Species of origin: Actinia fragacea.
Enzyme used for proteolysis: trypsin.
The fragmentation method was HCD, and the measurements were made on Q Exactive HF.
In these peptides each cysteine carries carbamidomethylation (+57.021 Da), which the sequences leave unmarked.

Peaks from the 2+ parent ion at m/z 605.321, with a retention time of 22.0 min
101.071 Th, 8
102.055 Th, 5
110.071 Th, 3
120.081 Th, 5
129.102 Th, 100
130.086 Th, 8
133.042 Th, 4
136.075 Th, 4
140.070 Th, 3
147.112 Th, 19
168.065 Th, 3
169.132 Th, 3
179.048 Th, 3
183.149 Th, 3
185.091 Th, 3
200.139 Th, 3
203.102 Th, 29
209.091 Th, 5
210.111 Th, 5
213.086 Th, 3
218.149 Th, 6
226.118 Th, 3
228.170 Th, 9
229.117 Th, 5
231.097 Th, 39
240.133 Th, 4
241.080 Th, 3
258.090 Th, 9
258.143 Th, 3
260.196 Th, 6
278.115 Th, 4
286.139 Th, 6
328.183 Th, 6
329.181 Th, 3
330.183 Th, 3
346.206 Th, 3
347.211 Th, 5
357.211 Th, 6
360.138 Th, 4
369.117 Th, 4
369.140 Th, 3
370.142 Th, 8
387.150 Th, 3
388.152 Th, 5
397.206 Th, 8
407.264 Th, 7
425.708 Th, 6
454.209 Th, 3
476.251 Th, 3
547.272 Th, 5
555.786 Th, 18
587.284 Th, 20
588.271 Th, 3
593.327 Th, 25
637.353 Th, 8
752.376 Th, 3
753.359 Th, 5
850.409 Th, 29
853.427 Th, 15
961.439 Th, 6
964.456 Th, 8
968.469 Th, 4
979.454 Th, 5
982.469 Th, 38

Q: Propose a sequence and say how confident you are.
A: VKETDTEFLK, probability 99%

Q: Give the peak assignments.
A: {"147.112": "y1", "260.196": "y2", "407.264": "y3", "637.353": "y5", "752.376": "y6", "853.427": "y7", "982.469": "y8", "555.786": "y9++", "228.170": "b2", "357.211": "b3", "129.102": "y1-H2O", "130.086": "y1-NH3", "964.456": "y8-H2O", "547.272": "y9-NH3++", "102.055": "imm(E)", "120.081": "imm(F)"}

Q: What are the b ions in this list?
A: b2 and b3.

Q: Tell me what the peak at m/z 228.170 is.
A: The signal at m/z 228.170 corresponds to b2, namely the first 2 residues (VK), charge 1+.

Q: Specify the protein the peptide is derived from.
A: Uncharacterized protein LOC116288480 isoform X1 (LOC116288480, A0A6P8H6L8, Actinia tenebrosa), residues 109 to 118.